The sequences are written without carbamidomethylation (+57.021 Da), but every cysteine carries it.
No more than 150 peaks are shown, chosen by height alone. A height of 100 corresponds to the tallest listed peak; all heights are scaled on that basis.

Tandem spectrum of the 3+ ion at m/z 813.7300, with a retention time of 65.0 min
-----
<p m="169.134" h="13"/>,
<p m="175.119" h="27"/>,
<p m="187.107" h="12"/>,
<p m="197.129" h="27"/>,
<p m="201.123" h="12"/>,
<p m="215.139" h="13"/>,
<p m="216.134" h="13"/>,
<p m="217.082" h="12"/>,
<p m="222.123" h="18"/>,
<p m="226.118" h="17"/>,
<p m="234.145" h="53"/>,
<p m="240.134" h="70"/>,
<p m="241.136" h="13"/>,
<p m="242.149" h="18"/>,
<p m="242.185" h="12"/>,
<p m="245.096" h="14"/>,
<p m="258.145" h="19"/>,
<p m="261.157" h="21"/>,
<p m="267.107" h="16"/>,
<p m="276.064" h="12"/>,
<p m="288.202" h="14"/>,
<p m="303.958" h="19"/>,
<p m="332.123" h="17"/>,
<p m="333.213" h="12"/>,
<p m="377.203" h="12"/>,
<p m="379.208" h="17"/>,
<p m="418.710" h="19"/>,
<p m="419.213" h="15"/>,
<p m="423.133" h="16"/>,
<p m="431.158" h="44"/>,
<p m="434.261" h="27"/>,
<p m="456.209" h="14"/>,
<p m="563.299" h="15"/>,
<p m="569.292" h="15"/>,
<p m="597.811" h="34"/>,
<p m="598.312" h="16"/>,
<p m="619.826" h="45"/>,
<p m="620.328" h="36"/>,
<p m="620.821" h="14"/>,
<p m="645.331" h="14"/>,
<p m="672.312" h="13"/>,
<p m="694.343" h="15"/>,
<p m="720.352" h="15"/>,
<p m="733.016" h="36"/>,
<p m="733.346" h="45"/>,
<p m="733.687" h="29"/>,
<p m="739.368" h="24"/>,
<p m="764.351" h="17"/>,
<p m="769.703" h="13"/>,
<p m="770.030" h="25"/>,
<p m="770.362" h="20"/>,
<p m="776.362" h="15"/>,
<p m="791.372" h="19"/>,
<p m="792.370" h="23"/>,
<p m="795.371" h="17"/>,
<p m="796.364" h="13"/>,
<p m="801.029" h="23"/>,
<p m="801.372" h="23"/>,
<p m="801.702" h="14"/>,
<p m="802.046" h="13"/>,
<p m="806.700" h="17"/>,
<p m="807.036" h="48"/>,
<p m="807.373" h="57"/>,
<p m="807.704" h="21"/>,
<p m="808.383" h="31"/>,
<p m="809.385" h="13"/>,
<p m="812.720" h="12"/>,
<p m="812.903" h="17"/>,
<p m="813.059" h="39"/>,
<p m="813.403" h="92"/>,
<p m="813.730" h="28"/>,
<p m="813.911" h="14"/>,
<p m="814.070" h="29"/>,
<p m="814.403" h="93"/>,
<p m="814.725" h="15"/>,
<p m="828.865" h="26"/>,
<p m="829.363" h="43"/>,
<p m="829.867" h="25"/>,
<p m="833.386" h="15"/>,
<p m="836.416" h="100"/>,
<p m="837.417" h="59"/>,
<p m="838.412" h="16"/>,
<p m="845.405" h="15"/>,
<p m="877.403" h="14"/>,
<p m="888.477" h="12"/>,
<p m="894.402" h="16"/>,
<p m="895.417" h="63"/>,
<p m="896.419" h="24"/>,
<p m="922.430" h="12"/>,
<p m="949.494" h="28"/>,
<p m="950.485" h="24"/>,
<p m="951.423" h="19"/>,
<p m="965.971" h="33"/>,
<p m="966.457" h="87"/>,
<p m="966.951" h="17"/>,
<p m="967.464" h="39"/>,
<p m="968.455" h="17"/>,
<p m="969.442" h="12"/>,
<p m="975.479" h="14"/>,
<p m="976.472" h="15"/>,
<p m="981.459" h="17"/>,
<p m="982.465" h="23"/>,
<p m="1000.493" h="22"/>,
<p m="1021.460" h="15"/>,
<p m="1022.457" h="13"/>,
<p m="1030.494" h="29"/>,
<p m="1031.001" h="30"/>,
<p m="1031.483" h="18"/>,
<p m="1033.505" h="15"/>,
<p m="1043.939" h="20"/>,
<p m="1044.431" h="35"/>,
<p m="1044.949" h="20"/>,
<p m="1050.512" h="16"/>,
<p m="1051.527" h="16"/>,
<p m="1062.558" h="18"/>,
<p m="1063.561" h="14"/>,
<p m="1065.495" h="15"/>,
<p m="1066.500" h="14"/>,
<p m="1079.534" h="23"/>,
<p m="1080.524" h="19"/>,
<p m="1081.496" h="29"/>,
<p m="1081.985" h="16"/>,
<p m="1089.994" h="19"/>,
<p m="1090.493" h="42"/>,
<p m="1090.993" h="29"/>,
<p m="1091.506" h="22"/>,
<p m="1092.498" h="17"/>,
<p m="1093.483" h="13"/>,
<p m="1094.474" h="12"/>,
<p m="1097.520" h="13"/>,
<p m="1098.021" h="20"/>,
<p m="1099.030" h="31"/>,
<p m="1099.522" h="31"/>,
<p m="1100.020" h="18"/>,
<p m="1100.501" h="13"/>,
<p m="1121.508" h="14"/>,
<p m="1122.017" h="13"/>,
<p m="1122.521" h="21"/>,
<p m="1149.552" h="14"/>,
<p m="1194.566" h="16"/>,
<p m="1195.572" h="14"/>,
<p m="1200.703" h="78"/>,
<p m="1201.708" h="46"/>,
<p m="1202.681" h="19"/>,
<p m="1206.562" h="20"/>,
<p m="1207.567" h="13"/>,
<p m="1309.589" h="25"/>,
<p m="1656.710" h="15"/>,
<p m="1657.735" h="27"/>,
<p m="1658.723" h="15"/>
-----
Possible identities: none found

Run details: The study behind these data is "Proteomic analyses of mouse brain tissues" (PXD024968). Organism(s): Mus musculus. Protease: trypsin. MS/MS on Q Exactive HF, fragmentation by HCD.